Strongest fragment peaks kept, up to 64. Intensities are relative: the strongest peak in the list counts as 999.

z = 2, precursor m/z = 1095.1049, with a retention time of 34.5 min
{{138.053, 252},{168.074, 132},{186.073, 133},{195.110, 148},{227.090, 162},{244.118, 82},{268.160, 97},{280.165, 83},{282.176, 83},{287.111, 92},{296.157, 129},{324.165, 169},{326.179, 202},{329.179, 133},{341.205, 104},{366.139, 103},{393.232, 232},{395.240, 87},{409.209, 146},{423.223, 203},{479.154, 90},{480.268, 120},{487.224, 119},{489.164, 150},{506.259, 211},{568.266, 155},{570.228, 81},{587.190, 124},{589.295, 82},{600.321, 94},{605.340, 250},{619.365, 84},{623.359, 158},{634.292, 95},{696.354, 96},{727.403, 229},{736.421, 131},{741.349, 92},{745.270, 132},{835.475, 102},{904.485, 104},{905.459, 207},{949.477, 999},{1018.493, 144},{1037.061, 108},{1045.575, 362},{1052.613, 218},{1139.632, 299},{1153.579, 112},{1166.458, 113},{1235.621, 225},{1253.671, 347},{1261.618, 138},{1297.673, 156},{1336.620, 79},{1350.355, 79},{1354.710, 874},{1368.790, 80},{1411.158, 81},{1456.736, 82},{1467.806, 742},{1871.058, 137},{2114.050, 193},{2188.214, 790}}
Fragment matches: 1354.710 -> y12, 1467.806 -> y13, 1045.575 -> y19²⁺, 1253.671 -> y11, 1139.632 -> y10, 605.340 -> b6-H2O, 727.403 -> y6, 1235.621 -> y11-H2O, 1052.613 -> y9, 423.223 -> b4, 326.179 -> PEV internal, 324.165 -> PPE internal, 623.359 -> b6, 329.179 -> y3, 1037.061 -> y19-NH3²⁺, 835.475 -> b8, 395.240 -> a4
Rank 1: VPPEVTVLTNSPVELREPNV
Estimated probability: 99%
Modifications: none | Calculated monoisotopic mass: 2188.1739 Da | Backbone bonds with an ion: 10 of 19 | Source protein: HLA class II histocompatibility antigen, DR alpha chain (HLA-DRA, P01903) | Precursor neutral mass: 2188.195 Da | Residues whose order the peaks leave open: P2-E4, V5-T6, P12-E14, L15-E17, P18-V20

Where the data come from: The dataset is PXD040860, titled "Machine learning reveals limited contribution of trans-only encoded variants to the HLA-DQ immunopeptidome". Organism(s): Homo sapiens. Experimental condition: run type: fraction series; strain: IHW09063; material: HLA-homozygous B lymphoblastoid cells; medium: RPMI with 15% fetal bovine serum and sodium pyruvate; extract: HLA-DQ-bound peptides (SPVL3 antibody affinity eluate); fraction: RP-HPLC fraction 23. Digestion protocol: none (no protease). MS/MS acquired on TripleTOF 5600.